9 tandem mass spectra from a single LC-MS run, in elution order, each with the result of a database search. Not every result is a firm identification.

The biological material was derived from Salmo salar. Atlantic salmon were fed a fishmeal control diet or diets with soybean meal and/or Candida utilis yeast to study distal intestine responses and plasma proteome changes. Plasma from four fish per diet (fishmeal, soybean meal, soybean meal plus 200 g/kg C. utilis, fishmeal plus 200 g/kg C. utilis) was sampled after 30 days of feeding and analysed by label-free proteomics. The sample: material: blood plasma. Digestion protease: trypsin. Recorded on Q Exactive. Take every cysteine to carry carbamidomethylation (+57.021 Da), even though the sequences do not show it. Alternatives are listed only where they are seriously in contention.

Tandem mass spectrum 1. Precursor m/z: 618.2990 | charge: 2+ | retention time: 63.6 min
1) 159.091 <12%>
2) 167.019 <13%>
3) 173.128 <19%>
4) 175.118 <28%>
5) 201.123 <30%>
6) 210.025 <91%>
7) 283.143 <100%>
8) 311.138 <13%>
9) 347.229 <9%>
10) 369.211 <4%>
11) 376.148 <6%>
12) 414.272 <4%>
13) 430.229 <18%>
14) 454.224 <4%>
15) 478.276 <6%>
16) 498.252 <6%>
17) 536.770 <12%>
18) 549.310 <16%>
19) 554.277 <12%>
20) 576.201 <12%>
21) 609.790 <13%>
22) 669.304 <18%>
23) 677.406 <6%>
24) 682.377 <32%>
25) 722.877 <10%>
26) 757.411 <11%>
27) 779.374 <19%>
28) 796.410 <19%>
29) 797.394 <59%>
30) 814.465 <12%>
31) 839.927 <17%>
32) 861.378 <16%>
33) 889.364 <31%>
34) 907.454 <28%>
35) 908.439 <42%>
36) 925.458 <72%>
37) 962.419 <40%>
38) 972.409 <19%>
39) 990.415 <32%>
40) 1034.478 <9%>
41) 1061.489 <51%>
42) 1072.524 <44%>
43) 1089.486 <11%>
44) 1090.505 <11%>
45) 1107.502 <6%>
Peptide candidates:
1) YFQDAIETVK + a sodium ion in place of a proton (+21.982 Da) (site open) (confidence 90%)
Assigned peaks:
| m/z | ion |
|---|---|
| 347.229 | y3 +TVK |
| 498.252 | y4 +E[+21.9819] |
| 682.377 | y6 +AI |
| 797.394 | y7 +D |
| 925.458 | y8 +Q |
| 1072.524 | y9 +F |
| 536.770 | y9++ |
| 311.138 | b2 +YF |
| 889.364 | b7 |
| 990.415 | b8 +T |
| 1089.486 | b9 +V |
| 907.454 | y8-H2O |
| 908.439 | y8-NH3 |
| 454.224 | y8-H2O++ |
| 972.409 | b8-H2O |
| 283.143 | a2 |
| 861.378 | a7 |
| 962.419 | a8 |
| 1061.489 | a9 |
| 609.790 | precursor-NH3++ |
| 173.128 | int TV-CO |
| 201.123 | int TV |

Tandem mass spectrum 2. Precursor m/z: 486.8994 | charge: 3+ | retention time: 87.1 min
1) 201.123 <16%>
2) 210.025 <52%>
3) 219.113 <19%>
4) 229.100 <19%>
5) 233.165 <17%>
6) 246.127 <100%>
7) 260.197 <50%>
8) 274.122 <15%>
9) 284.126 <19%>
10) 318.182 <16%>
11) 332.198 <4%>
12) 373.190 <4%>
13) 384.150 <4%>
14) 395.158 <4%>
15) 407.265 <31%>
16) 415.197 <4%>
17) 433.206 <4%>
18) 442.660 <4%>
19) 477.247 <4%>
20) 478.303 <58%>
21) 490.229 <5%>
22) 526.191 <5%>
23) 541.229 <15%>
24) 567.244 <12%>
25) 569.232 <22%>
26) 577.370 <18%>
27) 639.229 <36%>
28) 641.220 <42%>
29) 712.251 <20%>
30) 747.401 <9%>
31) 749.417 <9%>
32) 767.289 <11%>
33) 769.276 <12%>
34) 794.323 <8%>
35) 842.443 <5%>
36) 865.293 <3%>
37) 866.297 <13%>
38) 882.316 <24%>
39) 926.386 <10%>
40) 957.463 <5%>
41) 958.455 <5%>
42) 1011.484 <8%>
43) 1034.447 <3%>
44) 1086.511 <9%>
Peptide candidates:
1) CLVEDAGDVAFIK, carrying a sodium ion in place of a proton (+21.982 Da) at an undetermined site (confidence 90%)
Assigned peaks:
| m/z | ion |
|---|---|
| 260.197 | y2 +IK |
| 407.265 | y3 +F |
| 478.303 | y4 +A |
| 577.370 | y5 +V |
| 749.417 | y7 +GD |
| 957.463 | y9 +D[+21.9819]A |
| 1086.511 | y10 +E |
| 274.122 | b2 +CL |
| 373.190 | b3 +V |
| 246.127 | a2 |
| 219.113 | int AF |
| 318.182 | int VAF |
| 332.198 | int AFI |
| 433.206 | int DVAF |

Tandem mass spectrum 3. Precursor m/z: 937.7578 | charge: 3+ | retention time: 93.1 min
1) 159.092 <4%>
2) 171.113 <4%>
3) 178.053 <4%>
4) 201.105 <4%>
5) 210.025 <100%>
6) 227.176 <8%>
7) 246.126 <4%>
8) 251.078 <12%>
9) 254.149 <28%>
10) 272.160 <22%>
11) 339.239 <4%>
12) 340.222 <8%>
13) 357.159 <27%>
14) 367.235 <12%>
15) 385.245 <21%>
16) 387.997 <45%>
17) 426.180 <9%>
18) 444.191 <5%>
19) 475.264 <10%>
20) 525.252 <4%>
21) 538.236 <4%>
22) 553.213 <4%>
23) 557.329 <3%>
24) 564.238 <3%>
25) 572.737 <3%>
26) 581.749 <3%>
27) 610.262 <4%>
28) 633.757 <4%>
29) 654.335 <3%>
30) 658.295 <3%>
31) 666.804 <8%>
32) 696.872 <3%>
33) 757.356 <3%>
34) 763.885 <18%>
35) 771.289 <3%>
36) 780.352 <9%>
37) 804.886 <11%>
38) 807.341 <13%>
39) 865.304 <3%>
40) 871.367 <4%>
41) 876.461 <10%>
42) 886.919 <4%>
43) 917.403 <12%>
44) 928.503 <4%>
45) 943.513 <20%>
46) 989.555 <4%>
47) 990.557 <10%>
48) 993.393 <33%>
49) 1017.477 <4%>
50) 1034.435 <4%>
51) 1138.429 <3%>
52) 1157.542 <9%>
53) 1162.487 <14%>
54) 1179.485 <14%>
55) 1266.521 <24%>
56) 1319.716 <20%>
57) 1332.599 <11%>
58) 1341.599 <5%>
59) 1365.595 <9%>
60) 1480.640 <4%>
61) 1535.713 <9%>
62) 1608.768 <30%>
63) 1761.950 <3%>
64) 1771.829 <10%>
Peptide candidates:
1) SPDDNRWYQIGIVSWGEGCDRDGK via the M+1 peak (confidence 90%)
Assigned peaks:
| m/z | ion |
|---|---|
| 475.264 | y4 |
| 807.341 | y7 +GCD |
| 993.393 | y9 +GE |
| 1179.485 | y10 +W |
| 1266.521 | y11 +S |
| 633.757 | y11++ |
| 1365.595 | y12 +V |
| 1535.713 | y14 +GI |
| 871.367 | b7 |
| 1034.435 | b8 +Y |
| 1162.487 | b9 +Q |
| 581.749 | b9++ |
| 1332.599 | b11 +IG |
| 666.804 | b11++ |
| 572.737 | b9-H2O++ |
| 658.295 | b11-NH3++ |
| 159.092 | Imm-W |

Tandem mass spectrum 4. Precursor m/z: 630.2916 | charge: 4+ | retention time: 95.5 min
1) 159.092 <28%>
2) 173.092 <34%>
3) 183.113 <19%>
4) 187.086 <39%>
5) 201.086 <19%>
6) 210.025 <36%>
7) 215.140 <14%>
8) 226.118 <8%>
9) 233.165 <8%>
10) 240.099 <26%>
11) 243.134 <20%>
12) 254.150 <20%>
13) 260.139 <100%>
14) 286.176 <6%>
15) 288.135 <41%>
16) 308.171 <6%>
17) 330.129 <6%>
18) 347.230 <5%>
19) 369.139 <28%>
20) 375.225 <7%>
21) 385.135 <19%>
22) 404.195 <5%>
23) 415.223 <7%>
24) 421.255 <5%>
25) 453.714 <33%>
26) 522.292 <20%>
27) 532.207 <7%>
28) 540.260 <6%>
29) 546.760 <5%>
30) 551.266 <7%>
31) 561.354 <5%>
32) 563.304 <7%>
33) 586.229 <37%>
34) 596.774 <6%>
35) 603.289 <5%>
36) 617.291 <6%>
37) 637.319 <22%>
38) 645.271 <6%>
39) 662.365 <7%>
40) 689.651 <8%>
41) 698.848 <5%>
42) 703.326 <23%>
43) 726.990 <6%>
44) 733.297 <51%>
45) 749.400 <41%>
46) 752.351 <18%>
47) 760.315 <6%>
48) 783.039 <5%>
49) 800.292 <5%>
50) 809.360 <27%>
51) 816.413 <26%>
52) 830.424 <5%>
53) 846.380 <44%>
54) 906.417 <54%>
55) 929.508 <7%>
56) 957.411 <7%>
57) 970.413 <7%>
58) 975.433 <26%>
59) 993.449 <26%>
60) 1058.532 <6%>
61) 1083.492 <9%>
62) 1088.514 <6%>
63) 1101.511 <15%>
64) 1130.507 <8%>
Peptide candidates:
1) TWEQEMYHGLIHSPGN[+0.9840]DFIDK (confidence 90%)
Assigned peaks:
| m/z | ion |
|---|---|
| 375.225 | y3 +IDK |
| 522.292 | y4 +F |
| 637.319 | y5 +D |
| 752.351 | y6 +N[+0.9840] |
| 809.360 | y7 +G |
| 906.417 | y8 +P |
| 453.714 | y8++ |
| 993.449 | y9 +S |
| 1130.507 | y10 +H |
| 288.135 | b2 +TW |
| 975.433 | y9-H2O |
| 698.848 | y13-NH3++ |
| 846.380 | b14-H2O++ |
| 260.139 | a2 |
| 308.171 | int HGL |
| 385.135 | int PGN[+0.9840]D |
| 421.255 | int HGLI |
| 532.207 | int PGN[+0.9840]DF |
| 159.092 | Imm-W |

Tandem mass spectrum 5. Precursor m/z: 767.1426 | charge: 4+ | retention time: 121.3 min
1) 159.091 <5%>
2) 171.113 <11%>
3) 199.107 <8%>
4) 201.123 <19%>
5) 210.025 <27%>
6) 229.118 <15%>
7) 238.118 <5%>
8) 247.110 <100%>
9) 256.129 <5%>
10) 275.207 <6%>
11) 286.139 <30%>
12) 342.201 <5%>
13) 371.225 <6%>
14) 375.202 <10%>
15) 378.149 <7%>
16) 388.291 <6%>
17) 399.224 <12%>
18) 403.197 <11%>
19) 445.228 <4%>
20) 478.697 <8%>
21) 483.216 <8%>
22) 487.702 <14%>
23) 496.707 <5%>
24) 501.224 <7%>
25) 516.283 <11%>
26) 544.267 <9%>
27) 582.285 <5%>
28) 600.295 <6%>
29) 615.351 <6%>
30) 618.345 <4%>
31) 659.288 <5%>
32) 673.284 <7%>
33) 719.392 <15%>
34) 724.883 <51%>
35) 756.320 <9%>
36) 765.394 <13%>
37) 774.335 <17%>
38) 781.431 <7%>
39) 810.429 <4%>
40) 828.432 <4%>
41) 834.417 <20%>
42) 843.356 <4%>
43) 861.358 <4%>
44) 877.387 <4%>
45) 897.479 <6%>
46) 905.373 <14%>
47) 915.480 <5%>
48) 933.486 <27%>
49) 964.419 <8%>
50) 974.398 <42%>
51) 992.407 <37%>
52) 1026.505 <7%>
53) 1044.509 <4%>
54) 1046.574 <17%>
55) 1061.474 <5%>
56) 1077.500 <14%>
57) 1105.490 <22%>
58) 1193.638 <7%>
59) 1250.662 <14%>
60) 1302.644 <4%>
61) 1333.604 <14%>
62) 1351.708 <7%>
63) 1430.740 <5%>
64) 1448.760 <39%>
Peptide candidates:
1) NSERDATMSILDIGLPTGFIVDTDDLKK via the M+1 peak (confidence 99%)
Assigned peaks:
| m/z | ion |
|---|---|
| 275.207 | y2 +KK |
| 388.291 | y3 +L |
| 618.345 | y5 +DD |
| 719.392 | y6 +T |
| 834.417 | y7 +D |
| 933.486 | y8 +V |
| 1046.574 | y9 +I |
| 1193.638 | y10 +F |
| 1250.662 | y11 +G |
| 1351.708 | y12 +T |
| 1448.760 | y13 +P |
| 724.883 | y13++ |
| 781.431 | y14++ +L |
| 673.284 | b6 |
| 774.335 | b7 +T |
| 905.373 | b8 +M |
| 992.407 | b9 +S |
| 496.707 | b9++ |
| 1105.490 | b10 +I |
| 1333.604 | b12 +LD |
| 915.480 | y8-H2O |
| 1430.740 | y13-H2O |
| 756.320 | b7-H2O |
| 974.398 | b9-H2O |
| 487.702 | b9-H2O++ |
| 877.387 | a8 |
| 964.419 | a9 |
| 1077.500 | a10 |
| 171.113 | int IG |
| 199.107 | int PT |
| 201.123 | int SI |
| 229.118 | int LD |
| 238.118 | int PTG-H2O |
| 256.129 | int PTG |
| 286.139 | int DIG |
| 342.201 | int ILD |
| 399.224 | int LDIG |
| 403.197 | int PTGF |
| 516.283 | int PTGFI |
| 615.351 | int PTGFIV |

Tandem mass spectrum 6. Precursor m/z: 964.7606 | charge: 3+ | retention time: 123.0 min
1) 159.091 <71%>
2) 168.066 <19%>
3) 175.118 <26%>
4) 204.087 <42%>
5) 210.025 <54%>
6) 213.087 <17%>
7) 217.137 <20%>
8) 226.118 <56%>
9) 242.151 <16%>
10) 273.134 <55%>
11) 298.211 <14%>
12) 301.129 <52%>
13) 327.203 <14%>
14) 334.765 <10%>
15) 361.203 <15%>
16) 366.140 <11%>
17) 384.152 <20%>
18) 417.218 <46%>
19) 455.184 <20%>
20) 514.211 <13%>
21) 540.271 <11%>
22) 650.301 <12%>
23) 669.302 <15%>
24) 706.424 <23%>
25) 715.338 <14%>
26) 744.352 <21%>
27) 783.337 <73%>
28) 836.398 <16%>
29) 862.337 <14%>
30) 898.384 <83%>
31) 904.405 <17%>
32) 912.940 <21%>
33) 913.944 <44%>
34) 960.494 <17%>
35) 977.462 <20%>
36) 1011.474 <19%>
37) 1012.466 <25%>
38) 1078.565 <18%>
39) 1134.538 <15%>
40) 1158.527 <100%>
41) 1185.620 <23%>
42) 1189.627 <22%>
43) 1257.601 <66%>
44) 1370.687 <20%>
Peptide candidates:
1) NWGEGWGFMPDGNALVFIDNHDNQR via the M+3 peak (confidence 55%)
2) NWGEGWGFMPDGN[+0.9840]ALVFIDNHDNQR via the M+2 peak (confidence 20%)
3) N[+0.9840]WGEGWGFMPDGNALVFIDNHDNQR via the M+2 peak (confidence 15%)
The 1 Da shift has two readings: isotope or deamidation.
Assigned peaks for the leading candidate:
| m/z | ion |
|---|---|
| 175.118 | y1 +R |
| 417.218 | y3 +NQ |
| 669.302 | y5 +HD |
| 783.337 | y6 +N |
| 898.384 | y7 +D |
| 1011.474 | y8 +I |
| 1158.527 | y9 +F |
| 1257.601 | y10 +V |
| 1370.687 | y11 +L |
| 912.940 | y16++ |
| 301.129 | b2 +NW |
| 904.405 | y16-NH3++ |
| 273.134 | a2 |
| 213.087 | int PD |
| 384.152 | int PDGN |
| 455.184 | int PDGNA |
| 159.091 | Imm-W |

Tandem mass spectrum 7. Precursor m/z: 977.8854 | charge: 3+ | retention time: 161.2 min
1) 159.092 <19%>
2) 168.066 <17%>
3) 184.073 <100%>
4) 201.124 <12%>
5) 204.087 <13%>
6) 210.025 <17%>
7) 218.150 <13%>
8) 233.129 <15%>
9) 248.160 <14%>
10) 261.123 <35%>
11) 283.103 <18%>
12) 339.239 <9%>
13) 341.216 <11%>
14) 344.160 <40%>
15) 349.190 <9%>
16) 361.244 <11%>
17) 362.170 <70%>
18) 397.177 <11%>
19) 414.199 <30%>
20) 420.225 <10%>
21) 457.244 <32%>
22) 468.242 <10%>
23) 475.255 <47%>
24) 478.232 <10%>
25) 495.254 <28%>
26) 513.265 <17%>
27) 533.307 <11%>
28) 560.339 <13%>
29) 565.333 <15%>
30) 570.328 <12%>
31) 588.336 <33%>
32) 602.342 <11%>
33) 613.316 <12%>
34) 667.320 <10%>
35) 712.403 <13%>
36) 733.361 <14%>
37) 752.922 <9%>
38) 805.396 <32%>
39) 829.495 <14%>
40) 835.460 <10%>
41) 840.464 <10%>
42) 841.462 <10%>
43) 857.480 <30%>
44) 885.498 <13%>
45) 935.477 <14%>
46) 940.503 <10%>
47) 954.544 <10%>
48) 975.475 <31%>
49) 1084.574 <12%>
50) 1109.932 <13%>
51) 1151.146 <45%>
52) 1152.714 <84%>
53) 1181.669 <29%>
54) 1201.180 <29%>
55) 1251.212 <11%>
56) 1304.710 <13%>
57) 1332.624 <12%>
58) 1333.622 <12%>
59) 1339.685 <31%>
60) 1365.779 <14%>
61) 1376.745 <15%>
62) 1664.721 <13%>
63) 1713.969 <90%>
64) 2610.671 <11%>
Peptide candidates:
1) GSSSLVVPYTIIPLKAGEMLLEVLAMAK via the M+1 peak (confidence 90%)
Assigned peaks:
| m/z | ion |
|---|---|
| 218.150 | y2 +AK |
| 349.190 | y3 +M |
| 420.225 | y4 +A |
| 533.307 | y5 +L |
| 1304.710 | y12 |
| 1713.969 | y16 |
| 857.480 | y16++ |
| 1151.146 | y21++ |
| 201.124 | y2-NH3 |
| 414.199 | b5-H2O |
| 513.265 | b6-H2O |
| 339.239 | int PLK |
| 344.160 | int PYT-H2O |
| 362.170 | int PYT |
| 475.255 | int PYTI |
| 588.336 | int PYTII |

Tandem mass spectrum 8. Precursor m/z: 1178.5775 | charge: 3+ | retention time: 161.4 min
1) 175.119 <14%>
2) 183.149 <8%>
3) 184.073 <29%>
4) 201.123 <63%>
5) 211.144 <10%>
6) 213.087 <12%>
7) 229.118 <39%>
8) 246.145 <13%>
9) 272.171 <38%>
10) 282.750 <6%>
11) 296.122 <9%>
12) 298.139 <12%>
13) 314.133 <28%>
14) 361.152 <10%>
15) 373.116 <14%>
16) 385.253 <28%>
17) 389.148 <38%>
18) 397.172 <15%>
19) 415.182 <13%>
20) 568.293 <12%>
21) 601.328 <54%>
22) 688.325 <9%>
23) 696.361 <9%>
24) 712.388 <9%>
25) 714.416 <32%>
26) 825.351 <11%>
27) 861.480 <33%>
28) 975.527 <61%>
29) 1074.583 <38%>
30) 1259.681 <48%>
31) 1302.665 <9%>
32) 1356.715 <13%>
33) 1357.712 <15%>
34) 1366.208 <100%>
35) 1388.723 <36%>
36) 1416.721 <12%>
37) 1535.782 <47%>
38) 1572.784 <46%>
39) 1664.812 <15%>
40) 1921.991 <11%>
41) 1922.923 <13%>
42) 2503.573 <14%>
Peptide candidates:
1) DLCPDTTPLLEDQIEKEFENAVNFISEIPR via the M+1 peak (confidence 85%)
2) DLCPDTTPLLEDQ[+0.9840]IEKEFENAVNFISEIPR (confidence 10%)
The 1 Da shift has two readings: isotope or deamidation.
Assigned peaks for the leading candidate:
| m/z | ion |
|---|---|
| 175.119 | y1 +R |
| 272.171 | y2 +P |
| 385.253 | y3 +I |
| 601.328 | y5 +SE |
| 714.416 | y6 +I |
| 861.480 | y7 +F |
| 975.527 | y8 +N |
| 1074.583 | y9 +V |
| 1259.681 | y11 +NA |
| 1388.723 | y12 +E |
| 1535.782 | y13 +F |
| 1664.812 | y14 +E |
| 1921.991 | y16 +EK |
| 1572.784 | y27++ |
| 229.118 | b2 +DL |
| 389.148 | b3 +C |
| 1356.715 | y23-H2O++ |
| 201.123 | a2 |
| 361.152 | a3 |
| 183.149 | int PL-CO |
| 211.144 | int PL |
| 213.087 | int PD |
| 296.122 | int PDT-H2O |
| 314.133 | int PDT |
| 373.116 | int CPD |
| 415.182 | int PDTT |
| 568.293 | int PLLED |

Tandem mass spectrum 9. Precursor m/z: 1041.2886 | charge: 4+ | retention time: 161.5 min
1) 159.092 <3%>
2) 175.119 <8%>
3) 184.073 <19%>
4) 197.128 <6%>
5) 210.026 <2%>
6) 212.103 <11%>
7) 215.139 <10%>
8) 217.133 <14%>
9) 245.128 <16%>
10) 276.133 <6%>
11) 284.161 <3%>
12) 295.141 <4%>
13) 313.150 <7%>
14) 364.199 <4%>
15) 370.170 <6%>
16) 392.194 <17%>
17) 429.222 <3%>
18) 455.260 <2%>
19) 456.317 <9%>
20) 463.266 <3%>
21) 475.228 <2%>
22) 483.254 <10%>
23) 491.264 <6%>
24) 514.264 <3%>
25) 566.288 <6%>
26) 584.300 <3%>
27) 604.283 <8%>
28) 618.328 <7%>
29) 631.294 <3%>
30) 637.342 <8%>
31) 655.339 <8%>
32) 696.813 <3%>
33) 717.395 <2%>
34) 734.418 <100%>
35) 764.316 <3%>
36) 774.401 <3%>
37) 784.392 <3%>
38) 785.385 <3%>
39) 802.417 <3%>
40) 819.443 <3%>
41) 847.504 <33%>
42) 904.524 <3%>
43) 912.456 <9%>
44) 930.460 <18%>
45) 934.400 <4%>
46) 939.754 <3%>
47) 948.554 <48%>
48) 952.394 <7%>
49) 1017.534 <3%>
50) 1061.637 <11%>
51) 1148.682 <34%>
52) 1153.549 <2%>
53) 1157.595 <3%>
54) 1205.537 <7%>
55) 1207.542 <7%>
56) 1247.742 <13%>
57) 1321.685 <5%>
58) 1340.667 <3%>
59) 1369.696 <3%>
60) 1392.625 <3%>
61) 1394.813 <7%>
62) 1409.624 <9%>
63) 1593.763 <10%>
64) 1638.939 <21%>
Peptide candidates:
1) WAAGAFCTSPVGFGLAPNTGLTAFQPFFVSLTLPYSVIR via the M+1 peak (confidence 80%)
2) WAAGAFCTSPVGFGLAPN[+0.9840]TGLTAFQPFFVSLTLPYSVIR (confidence 5%)
3) anything else (confidence 15%)
The 1 Da shift has two readings: isotope or deamidation.
Assigned peaks for the leading candidate:
| m/z | ion |
|---|---|
| 175.119 | y1 +R |
| 734.418 | y6 |
| 847.504 | y7 +L |
| 948.554 | y8 +T |
| 1061.637 | y9 +L |
| 1148.682 | y10 +S |
| 1247.742 | y11 +V |
| 1394.813 | y12 +F |
| 1638.939 | y14 +PF |
| 604.283 | b6 |
| 764.316 | b7 +C |
| 952.394 | b9 +TS |
| 1205.537 | b12 +PVG |
| 1409.624 | b14 +FG |
| 1593.763 | b16 +LA |
| 717.395 | y6-NH3 |
| 934.400 | b9-H2O |
| 197.128 | int PV |
| 212.103 | int PN |
| 215.139 | int LT |
| 217.133 | int PF-CO |
| 245.128 | int PF |
| 276.133 | int FQ |
| 284.161 | int SPV |
| 295.141 | int PNT-H2O |
| 313.150 | int PNT |
| 370.170 | int PNTG |
| 392.194 | int PFF |
| 483.254 | int PNTGL |
| 491.264 | int PFFV |
| 584.300 | int PNTGLT |
| 159.092 | Imm-W |